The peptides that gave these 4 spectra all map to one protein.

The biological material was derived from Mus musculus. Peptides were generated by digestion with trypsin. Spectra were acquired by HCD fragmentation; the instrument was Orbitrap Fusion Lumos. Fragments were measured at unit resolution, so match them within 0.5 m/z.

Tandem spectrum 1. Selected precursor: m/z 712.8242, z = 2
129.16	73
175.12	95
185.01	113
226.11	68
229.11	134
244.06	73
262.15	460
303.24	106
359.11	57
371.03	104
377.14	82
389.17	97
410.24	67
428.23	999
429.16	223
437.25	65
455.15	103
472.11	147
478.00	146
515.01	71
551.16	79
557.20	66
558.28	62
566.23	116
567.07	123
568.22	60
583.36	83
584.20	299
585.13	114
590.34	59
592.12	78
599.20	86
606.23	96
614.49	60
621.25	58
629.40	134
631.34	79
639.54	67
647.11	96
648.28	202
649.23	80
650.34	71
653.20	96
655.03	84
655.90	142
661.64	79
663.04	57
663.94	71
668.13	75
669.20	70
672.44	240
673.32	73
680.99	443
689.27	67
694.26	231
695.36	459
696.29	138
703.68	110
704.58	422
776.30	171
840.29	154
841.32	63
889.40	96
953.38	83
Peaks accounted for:
- 175.12: y1
- 229.11: b2
- 244.06: y2-H2O
- 262.15: y2
- 359.11: y3-H2O
- 377.14: y3
- 455.15: b4-NH3
- 472.11: b4
- 478.00: y4
- 557.20: a5
- 567.07: b5-H2O
- 606.23: y5
- 655.90: y11(2+)
- 703.68: precursor-H2O(2+)
- 704.58: precursor-NH3(2+)
- 840.29: y7
- 841.32: y7 iso1
- 953.38: y8
Peptide: NNNELSM(ox)KTDSR, firm, 99%

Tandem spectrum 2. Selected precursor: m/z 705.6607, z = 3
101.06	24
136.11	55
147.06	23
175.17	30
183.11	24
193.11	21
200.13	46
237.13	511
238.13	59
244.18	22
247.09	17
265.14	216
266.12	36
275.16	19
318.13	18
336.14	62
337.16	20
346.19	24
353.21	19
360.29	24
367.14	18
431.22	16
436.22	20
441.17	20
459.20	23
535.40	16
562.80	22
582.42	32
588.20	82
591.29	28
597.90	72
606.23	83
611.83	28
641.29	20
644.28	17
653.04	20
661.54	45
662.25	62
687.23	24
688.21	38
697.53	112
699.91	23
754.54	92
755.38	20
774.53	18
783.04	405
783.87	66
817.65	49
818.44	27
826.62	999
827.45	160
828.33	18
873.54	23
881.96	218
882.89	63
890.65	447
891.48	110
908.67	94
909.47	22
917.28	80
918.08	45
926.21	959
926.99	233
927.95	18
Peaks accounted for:
- 136.11: Y immonium
- 175.17: y1
- 237.13: a2
- 265.14: b2
- 336.14: b3
- 588.20: y16-H2O(3+)
- 597.90: y10(2+)
- 697.53: y12(2+)
- 754.54: y13(2+)
- 783.04: y14(2+)
- 826.62: y15(2+)
- 890.65: y16(2+)
- 926.21: y17(2+)
Peptide: TYAQSGNAQAAATC(cam)EYPRR, firm, 99%

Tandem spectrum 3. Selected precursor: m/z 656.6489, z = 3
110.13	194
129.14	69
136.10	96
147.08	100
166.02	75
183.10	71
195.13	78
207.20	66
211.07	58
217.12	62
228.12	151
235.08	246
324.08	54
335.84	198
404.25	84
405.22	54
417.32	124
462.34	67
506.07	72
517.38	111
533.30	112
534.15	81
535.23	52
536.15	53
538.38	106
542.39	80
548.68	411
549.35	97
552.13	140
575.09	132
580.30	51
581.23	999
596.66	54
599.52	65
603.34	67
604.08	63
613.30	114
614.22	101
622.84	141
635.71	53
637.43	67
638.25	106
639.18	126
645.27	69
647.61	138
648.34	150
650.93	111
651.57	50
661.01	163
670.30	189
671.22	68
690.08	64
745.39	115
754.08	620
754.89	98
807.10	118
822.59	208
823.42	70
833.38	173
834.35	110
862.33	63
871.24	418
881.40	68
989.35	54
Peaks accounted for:
- 110.13: H immonium
- 129.14: y1-H2O
- 136.10: Y immonium
- 147.08: y1
- 211.07: b2-NH3
- 228.12: b2
- 335.84: y5(2+)
- 404.25: y3
- 417.32: y6(2+)
- 462.34: b4
- 517.38: y8(2+)
- 533.30: y4
- 548.68: y13(3+)
- 575.09: y9(2+) or y14-H2O(3+)
- 581.23: y14(3+)
- 603.34: y10(2+)
- 648.34: b5
- 650.93: precursor-H2O(3+)
- 661.01: y11(2+)
- 670.30: y5
- 671.22: y5 iso1
- 754.08: y12(2+)
- 822.59: y13(2+)
- 833.38: y6
- 834.35: y6 iso1
- 871.24: y14(2+)
Peptide: LNPHWDGDTVYHETRK, firm, 99%

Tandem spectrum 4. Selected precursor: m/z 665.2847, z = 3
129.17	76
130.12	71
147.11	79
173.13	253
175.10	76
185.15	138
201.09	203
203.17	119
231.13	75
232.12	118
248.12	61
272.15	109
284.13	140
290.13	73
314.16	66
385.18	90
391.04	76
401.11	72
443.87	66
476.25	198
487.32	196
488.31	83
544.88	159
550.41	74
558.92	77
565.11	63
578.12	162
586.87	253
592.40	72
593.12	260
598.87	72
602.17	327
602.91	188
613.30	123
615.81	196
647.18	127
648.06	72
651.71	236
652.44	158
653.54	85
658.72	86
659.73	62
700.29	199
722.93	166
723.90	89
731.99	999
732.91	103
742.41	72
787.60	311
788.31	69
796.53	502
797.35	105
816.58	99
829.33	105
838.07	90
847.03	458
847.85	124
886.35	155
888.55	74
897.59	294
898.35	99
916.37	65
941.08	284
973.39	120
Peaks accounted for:
- 129.17: y1-H2O
- 147.11: y1
- 173.13: a2
- 201.09: b2
- 231.13: y2-NH3
- 248.12: y2
- 284.13: b3-H2O
- 385.18: b4-H2O
- 401.11: y4-H2O
- 443.87: y9(2+)
- 476.25: y5
- 487.32: y10(2+)
- 544.88: y11(2+)
- 565.11: y16(3+)
- 602.17: y12(2+)
- 613.30: y6
- 651.71: y13(2+)
- 700.29: y7
- 722.93: y14-H2O(2+)
- 731.99: y14(2+)
- 788.31: b15(2+)
- 796.53: y15(2+)
- 829.33: y8
- 847.03: y16(2+)
- 886.35: y9
- 897.59: y17(2+)
- 941.08: y18(2+)
- 973.39: y10
Peptide: LSTTEC(cam)VDDSGESHGGNTK, firm, 99%

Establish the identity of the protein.
Peroxidasin homolog (Pxdn, Q3UQ28).

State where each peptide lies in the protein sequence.
TYAQSGNAQAAATCEYPRR (206-224), NNNELSMKTDSR (279-290), LNPHWDGDTVYHETRK (1002-1017), LSTTECVDDSGESHGGNTK (1406-1424).

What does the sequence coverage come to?
Sequence coverage is 4% (66 of 1475 residues).